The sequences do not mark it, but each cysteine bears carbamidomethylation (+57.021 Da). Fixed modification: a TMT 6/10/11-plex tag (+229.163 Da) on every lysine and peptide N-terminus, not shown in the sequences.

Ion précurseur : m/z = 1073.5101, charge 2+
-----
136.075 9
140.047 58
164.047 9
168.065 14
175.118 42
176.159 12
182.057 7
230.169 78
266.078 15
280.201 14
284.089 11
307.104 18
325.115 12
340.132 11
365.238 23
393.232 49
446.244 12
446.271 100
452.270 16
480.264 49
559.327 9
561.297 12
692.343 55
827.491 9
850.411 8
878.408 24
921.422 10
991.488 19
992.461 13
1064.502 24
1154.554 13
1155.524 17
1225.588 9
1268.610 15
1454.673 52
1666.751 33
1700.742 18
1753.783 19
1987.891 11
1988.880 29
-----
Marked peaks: {"136.08": "imm Y", "175.12": "y1", "230.17": "intact tag", "365.24": "a1", "393.23": "b1", "446.27": "y4", "452.27": "a2", "480.26": "b2", "561.30": "y5", "692.34": "b4", "850.41": "a6", "878.41": "b6", "921.42": "y9", "991.49": "b7", "992.46": "y10", "1064.50": "precursor-H2O²⁺", "1154.55": "b8", "1155.52": "y11", "1225.59": "b9", "1268.61": "y12", "1454.67": "y14", "1666.75": "y16", "1700.74": "b14", "1753.78": "y17"}
Proposed sequence: YSPDGELYASGSEDGTLR [0.99]
Modified residues: only the fixed ones; Chemical formula: C89[13C]4H141N22[15N]O35; Calculated mass: 2145.0065 Da; Precursor error: -0.4 ppm; Matched intensity: 74%; Order not fixed by the main ion series: P3-D4, G5-E6, S10-E13, G15-L17

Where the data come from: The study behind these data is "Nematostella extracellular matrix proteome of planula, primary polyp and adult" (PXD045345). Organism(s): Nematostella vectensis. Recorded for this sample: material: decellularized mesoglea (extracellular matrix). The protein sample was treated with trypsin for digestion. Source instrument: Q Exactive.